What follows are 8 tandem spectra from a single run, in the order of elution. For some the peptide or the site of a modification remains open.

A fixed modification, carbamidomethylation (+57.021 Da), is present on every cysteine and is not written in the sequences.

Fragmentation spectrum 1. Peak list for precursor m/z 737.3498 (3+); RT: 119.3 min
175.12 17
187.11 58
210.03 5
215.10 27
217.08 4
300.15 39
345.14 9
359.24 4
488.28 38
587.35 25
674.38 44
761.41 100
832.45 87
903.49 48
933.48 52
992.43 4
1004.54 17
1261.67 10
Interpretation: DVSEQTAAASDETAASSVELAR at M+2 (medium) / DVSDQTAAASEETAASSVELAR at M+2 (very low)
More than one sequence is compatible with the scan.
Measured neutral mass: 2209.028 Da (M+2 peak)
Peak labels, taking the likeliest candidate:
- 175.12: y1
- 187.11: a2
- 215.10: b2
- 217.08: int. SE
- 345.14: int. SEQ
- 359.24: y3
- 488.28: y4
- 587.35: y5
- 674.38: y6
- 761.41: y7
- 832.45: y8
- 903.49: y9
- 1004.54: y10

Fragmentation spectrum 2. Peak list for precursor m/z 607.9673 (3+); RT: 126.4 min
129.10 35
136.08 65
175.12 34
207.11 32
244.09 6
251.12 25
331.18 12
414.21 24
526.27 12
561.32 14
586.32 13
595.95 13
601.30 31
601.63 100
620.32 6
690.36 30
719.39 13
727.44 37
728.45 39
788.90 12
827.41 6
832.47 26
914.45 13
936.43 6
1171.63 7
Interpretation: QDHGVQQLSHELLCR at M+2 (fairly high)
Calculated mass: 1818.8795 Da
Measured neutral mass: 1820.880 Da (M+2 peak)
Peak labels:
- 175.12: y1
- 244.09: b2
- 414.21: y6(2+)
- 526.27: y13(3+)
- 561.32: y4
- 601.30: precursor-H2O(3+)
- 601.63: precursor-NH3(3+)
- 690.36: y5
- 788.90: y13(2+)
- 827.41: y6
- 914.45: y7

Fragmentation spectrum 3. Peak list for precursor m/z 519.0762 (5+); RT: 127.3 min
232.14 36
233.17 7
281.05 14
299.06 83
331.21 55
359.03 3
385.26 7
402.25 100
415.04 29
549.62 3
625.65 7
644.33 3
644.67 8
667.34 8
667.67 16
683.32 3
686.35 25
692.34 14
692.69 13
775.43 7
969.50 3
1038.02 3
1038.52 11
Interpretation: WRNPETGKPELVHTLN(deam)GSGLAVGR at M+2 (fairly high)
Calculated mass: 2588.3459 Da
Measured neutral mass: 2590.345 Da (M+2 peak)
Peak labels:
- 232.14: y2
- 331.21: y3
- 402.25: y4
- 644.33: b17(3+)
- 644.67: b17(3+) iso1
- 683.32: b5
- 692.34: b19(3+)
- 969.50: b8
- 1038.02: b19(2+)
- 1038.52: b19(2+) iso1

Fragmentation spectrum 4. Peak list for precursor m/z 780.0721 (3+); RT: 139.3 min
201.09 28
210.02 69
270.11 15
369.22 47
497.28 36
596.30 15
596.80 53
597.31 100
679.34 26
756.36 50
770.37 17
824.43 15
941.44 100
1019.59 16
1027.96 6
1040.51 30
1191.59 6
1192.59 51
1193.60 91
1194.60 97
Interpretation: KIKDLGMGAFYAVGQGSDQPPR at M+3 (low)
Measured neutral mass: 2337.194 Da (M+3 peak)
Peak labels:
- 369.22: y3
- 497.28: y4
- 756.36: y7
- 941.44: y9
- 1040.51: y10

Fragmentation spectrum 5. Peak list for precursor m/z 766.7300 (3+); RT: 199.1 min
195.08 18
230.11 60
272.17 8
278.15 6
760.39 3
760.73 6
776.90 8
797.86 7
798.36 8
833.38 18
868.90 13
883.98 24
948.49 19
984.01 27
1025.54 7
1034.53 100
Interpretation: TQTAETLANIDRLLEEAGSHK at M+1 (fairly high)
Calculated mass: 2296.1659 Da
Measured neutral mass: 2297.168 Da (M+1 peak)
Peak labels:
- 230.11: b2
- 760.39: precursor-H2O(3+)
- 760.73: precursor-H2O(3+) iso1
- 776.90: y14(2+)
- 883.98: y16(2+)
- 948.49: y17(2+)
- 984.01: y18(2+)
- 1034.53: y19(2+)

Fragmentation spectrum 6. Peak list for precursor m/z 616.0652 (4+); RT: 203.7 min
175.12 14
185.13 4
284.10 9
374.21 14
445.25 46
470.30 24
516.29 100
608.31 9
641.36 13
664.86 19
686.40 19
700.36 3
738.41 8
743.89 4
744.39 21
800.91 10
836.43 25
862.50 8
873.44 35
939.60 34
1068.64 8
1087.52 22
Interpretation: WNLDFIANSALADKYHQLANR at M+1 (fairly high)
Calculated mass: 2459.2346 Da
Measured neutral mass: 2460.232 Da (M+1 peak)
Peak labels:
- 175.12: y1
- 284.10: b2-NH3
- 608.31: y10(2+)
- 664.86: y11(2+)
- 700.36: y12(2+)
- 738.41: y6
- 743.89: y13(2+)
- 744.39: y13(2+) iso1
- 800.91: y14(2+)
- 836.43: y15(2+)

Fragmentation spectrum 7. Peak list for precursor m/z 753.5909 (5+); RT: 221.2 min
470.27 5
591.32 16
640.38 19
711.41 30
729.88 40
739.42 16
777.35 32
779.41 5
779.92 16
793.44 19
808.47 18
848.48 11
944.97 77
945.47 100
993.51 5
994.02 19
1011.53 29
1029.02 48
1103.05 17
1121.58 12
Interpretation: AGTAYLFLANHRDIVMDPAFVNYAVYHAGLPTPR at M+3 (fairly high)
Calculated mass: 3759.8984 Da
Measured neutral mass: 3762.918 Da (M+3 peak)
Peak labels:
- 470.27: y4
- 591.32: y11(2+)
- 640.38: y6
- 711.41: y7
- 729.88: y13(2+)
- 779.41: y14(2+)
- 848.48: y8
- 944.97: b17(2+)
- 945.47: b17(2+) iso1
- 993.51: b18(2+)
- 994.02: b18(2+) iso1
- 1011.53: y9
- 1029.02: b19(2+)

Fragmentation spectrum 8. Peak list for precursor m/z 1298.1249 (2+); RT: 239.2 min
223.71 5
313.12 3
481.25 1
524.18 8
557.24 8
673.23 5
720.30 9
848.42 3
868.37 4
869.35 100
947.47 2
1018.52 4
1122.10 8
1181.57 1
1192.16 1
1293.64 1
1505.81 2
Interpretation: VVSFLASDGAAYVTGATVPVNGGM(ox)YM at M+2 (low)
Measured neutral mass: 2594.235 Da (M+2 peak)
Peak labels:
- 313.12: y2
- 947.47: b10
- 1018.52: b11
- 1181.57: b12

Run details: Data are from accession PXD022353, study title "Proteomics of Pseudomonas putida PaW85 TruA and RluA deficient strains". The sample under study is from Pseudomonas putida KT2440. The sample: strain: PaW85 (KT2440 isogenic); material: whole cells; genotype: rluA deletion; medium: M9 glucose + casamino acids; time: mid-log phase. Peptides were generated by digestion with trypsin. Which instrument? LTQ Orbitrap XL.